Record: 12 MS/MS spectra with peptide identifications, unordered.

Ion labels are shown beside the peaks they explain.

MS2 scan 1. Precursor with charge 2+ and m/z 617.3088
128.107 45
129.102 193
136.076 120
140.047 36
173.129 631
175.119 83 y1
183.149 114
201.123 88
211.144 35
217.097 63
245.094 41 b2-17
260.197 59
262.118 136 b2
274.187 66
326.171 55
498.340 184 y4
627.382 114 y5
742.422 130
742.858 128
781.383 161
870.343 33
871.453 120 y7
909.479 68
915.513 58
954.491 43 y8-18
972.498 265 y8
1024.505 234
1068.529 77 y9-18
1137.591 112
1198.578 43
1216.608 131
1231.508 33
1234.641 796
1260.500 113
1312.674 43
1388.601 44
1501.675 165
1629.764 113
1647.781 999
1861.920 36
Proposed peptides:
1. FNTEDEPLLR (prob. 99%)
Calculated monoisotopic mass: 1232.6037 Da
Precursor error: -0.5 ppm
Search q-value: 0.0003

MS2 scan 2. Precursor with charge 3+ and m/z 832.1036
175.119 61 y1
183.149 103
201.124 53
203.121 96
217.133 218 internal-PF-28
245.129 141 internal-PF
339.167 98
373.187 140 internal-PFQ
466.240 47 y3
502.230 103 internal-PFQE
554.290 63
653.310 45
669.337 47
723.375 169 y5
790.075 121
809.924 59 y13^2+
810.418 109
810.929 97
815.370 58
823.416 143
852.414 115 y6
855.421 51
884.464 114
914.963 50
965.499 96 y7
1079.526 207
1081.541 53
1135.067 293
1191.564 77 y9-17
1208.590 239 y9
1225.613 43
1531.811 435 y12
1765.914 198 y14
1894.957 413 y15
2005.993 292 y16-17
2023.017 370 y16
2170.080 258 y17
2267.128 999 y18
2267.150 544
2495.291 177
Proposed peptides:
1. KVPFQEFSPLLQDLEKEYQR (prob. 99%)
Calculated monoisotopic mass: 2493.2904 Da
Precursor error: -0.6 ppm
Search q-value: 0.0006
Source protein: EF-hand domain-containing protein (NEMVEDRAFT_v1g184535, A7S1I1)

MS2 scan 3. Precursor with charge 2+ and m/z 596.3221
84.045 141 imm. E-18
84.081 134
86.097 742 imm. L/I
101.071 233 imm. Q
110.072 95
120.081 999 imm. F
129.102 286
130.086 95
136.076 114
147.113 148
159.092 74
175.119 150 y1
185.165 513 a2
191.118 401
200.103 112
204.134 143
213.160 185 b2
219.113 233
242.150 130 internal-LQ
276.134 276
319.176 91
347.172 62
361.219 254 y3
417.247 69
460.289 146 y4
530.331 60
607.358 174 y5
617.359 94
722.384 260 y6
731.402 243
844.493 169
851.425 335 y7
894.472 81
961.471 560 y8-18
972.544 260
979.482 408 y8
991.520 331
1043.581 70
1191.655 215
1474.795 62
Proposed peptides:
1. VLQEDFVSVR (prob. 99%)
Calculated monoisotopic mass: 1190.6295 Da
Precursor error: +0.1 ppm
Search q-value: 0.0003
Source protein: Mini-chromosome maintenance complex-binding protein (NEMVEDRAFT_v1g160748, A7RN02)

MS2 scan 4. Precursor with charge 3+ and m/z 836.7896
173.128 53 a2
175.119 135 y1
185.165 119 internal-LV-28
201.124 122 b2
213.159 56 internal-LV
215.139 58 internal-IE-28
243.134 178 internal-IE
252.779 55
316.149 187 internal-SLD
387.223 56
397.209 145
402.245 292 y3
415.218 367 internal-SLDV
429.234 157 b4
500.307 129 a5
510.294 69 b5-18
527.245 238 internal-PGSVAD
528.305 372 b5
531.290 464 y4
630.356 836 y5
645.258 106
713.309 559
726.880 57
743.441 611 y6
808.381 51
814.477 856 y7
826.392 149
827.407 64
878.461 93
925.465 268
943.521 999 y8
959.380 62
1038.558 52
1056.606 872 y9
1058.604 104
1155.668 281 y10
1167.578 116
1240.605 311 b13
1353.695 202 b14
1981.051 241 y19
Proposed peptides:
1. ISLDVPGSVADADLVIEAIVENLR (prob. 99%)
Calculated monoisotopic mass: 2507.3483 Da
Precursor error: -0.5 ppm
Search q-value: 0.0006
Source protein: 3-hydroxyacyl-CoA dehydrogenase (NEMVEDRAFT_v1g200530, A7RQC1)

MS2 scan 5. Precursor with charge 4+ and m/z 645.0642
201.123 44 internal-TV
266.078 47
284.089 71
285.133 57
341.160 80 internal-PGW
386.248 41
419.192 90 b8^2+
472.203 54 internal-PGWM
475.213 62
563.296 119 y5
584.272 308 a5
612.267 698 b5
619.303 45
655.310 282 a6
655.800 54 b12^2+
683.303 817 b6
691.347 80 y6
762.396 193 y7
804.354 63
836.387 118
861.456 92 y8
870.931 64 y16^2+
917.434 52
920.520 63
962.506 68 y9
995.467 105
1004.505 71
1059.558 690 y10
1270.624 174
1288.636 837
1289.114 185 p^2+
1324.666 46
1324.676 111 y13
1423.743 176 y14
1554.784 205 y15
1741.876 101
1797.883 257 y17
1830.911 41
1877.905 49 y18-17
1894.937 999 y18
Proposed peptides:
1. RC(cam)GTHAPGWMVGAHPTVAQGMVTR (prob. 99%)
Calculated monoisotopic mass: 2576.2311 Da
Precursor error: -1.3 ppm
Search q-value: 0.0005

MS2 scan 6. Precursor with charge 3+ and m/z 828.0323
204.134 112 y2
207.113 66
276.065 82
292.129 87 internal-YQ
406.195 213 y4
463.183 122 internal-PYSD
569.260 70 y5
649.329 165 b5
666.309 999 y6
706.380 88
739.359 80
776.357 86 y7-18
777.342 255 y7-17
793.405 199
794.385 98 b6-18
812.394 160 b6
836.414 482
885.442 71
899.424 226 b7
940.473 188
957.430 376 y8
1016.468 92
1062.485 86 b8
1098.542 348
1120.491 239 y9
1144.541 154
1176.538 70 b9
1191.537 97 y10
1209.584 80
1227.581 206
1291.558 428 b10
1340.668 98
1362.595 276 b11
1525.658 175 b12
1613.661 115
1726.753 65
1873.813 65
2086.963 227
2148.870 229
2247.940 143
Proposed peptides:
1. SYRLEYSYNDAYYQPYSDGK (prob. 99%)
Calculated monoisotopic mass: 2481.0761 Da
Precursor error: -0.4 ppm
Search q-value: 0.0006
Source protein: Uncharacterized protein (NEMVEDRAFT_v1g247592, A7SV43)

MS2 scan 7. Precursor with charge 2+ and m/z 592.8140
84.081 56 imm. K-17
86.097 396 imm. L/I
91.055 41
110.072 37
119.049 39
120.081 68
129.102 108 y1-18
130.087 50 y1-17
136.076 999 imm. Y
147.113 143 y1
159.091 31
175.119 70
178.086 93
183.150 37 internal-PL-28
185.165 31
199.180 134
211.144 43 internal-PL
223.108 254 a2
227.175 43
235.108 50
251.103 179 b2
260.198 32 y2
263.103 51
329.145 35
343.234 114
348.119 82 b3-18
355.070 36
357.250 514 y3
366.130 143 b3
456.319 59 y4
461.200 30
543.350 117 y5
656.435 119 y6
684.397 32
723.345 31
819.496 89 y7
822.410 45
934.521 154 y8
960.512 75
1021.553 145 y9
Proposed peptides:
1. YSDYLSVPLK (prob. 99%)
Calculated monoisotopic mass: 1183.6125 Da
Precursor error: +0.8 ppm
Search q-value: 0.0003
Source protein: C2H2-type domain-containing protein (NEMVEDRAFT_v1g243590, A7S8K4)

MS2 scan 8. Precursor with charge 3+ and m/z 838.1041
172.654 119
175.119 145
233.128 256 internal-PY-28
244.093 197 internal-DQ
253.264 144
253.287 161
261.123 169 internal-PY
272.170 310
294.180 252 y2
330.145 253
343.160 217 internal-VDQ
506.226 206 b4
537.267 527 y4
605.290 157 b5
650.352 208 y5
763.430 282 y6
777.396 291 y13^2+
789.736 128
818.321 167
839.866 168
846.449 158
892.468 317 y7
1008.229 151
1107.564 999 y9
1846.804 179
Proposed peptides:
1. YVDQVIIGAPYSVSQELIDQFK (prob. 90%)
Calculated monoisotopic mass: 2511.2897 Da
Precursor error: +0.3 ppm
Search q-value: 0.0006
Source protein: ethanolamine-phosphate cytidylyltransferase (NEMVEDRAFT_v1g175500, A7SY83)

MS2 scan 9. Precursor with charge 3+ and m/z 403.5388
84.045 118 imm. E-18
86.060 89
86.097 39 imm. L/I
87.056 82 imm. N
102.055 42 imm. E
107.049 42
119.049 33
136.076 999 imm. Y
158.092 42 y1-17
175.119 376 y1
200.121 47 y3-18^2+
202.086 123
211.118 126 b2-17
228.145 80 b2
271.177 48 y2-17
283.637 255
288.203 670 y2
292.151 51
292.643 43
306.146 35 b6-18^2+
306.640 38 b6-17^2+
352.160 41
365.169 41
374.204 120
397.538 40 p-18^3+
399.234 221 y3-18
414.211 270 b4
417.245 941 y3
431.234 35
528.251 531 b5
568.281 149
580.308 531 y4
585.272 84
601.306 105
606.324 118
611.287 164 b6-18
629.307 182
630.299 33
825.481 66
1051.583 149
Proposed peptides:
1. ARADNTYELR (prob. 99%)
Calculated monoisotopic mass: 1207.5945 Da
Precursor error: +0.0 ppm
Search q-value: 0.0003

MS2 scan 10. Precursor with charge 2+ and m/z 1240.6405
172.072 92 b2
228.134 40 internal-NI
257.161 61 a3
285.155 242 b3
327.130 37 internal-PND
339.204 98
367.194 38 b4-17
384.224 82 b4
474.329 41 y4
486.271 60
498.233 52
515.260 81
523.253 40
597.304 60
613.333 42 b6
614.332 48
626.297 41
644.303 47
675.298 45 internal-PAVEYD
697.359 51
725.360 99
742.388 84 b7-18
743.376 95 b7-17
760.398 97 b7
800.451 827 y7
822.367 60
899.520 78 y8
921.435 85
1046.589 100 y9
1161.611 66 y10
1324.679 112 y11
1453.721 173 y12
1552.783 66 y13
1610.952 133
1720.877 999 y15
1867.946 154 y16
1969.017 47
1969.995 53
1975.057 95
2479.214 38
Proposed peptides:
1. GNIVQTFPAVEYDFVPNDLTIK (prob. 99%)
Calculated monoisotopic mass: 2479.2635 Da
Precursor error: +1.2 ppm
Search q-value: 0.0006
Source protein: Protein DD3-3 (NEMVEDRAFT_v1g237252, A7SGR6)

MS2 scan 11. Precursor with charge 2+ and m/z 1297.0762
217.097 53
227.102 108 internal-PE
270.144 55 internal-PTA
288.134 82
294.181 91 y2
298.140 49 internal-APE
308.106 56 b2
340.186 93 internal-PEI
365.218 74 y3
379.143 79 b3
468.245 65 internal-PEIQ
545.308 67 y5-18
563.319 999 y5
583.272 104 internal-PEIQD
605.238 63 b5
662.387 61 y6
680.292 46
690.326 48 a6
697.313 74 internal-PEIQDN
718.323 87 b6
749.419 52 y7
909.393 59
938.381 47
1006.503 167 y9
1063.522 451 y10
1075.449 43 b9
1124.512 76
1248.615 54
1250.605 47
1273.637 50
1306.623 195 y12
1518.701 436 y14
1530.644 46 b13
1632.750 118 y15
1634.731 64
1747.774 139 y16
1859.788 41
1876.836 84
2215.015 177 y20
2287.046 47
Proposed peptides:
1. FC(cam)APEIQDNPDGWGPC(cam)SVPTAFK (prob. 99%)
Calculated monoisotopic mass: 2592.1413 Da
Precursor error: -1.3 ppm
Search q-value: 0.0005
Source protein: Eukaryotic translation initiation factor 3 subunit D (v1g235689, A7SMR1)

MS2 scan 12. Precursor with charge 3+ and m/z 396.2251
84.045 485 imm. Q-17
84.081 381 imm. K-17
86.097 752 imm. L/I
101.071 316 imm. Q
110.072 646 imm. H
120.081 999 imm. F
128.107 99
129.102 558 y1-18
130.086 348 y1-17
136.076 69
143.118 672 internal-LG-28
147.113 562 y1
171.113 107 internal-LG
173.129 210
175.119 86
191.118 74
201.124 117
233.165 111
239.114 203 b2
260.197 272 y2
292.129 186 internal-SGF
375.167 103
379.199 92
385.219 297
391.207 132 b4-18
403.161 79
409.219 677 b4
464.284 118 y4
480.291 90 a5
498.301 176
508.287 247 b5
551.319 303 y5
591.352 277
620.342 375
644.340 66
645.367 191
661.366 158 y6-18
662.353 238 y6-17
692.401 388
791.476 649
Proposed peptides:
1. HTLGVQSGFIK (prob. 99%)
Calculated monoisotopic mass: 1185.6506 Da
Precursor error: +2.4 ppm
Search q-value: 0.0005

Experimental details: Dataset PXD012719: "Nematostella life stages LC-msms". The sample analysed here came from Nematostella vectensis. The digestion used trypsin. Which instrument? Q Exactive. Charge deconvolution was applied to those fragments whose charge was readable.